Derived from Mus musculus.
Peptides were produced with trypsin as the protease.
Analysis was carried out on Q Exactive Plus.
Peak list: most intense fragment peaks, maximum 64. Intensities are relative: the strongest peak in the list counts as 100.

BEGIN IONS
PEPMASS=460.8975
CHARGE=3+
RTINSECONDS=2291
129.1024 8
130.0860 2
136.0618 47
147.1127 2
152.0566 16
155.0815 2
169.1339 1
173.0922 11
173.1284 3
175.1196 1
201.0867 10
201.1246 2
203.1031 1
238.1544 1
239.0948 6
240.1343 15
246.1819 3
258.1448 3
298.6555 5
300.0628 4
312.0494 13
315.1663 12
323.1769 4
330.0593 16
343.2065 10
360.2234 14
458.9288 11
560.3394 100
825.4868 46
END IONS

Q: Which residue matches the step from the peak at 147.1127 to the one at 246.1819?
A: The spacing of 99.0692 matches valine (V), whose residue mass is 99.0684.

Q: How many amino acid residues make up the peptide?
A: Number of residues: 12.

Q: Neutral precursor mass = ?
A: With 1.00728 as the proton mass, (m/z − 1.00728) × 3 = 1379.671 Da.

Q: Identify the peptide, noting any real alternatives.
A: AEEKS(ph)PVSINVK
Est. probability: 98%

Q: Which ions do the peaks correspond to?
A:
560.3394  y(5)+
825.4868  y(8)-H3PO4+
240.1343  EK-H2O internal
360.2234  y(3)+
315.1663  SIN internal
173.0922  a(2)+
201.0867  b(2)+
129.1024  y(1)-H2O+
246.1819  y(2)+
258.1448  EK internal
173.1284  SI-CO internal
147.1127  y(1)+
130.0860  y(1)-NH3+
201.1246  SI internal